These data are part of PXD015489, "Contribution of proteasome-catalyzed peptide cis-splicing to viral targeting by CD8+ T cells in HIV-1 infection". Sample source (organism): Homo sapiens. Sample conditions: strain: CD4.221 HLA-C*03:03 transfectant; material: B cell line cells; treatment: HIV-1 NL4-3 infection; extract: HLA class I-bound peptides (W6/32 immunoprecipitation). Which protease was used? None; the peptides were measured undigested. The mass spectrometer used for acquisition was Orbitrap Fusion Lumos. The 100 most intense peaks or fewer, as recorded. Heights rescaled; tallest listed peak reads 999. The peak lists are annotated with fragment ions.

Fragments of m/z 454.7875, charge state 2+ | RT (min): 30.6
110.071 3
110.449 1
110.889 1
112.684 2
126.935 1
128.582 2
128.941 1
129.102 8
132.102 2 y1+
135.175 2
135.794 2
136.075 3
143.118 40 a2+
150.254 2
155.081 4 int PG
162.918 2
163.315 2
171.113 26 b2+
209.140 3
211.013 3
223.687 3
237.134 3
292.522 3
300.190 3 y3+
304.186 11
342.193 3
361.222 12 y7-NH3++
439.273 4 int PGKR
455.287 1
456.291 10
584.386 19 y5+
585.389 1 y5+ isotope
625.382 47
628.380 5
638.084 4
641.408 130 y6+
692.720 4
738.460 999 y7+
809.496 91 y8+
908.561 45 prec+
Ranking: {"VAPGKRPAL": "99%"}
Mods: none
Calculated mass: 907.5603 Da
Precursor mass error: +0.1 ppm
Cleavages seen: 6 of 8
Protein match: Centriolar and ciliogenesis-associated protein HYLS1 (HYLS1, Q96M11)
Measured neutral mass: 907.560 Da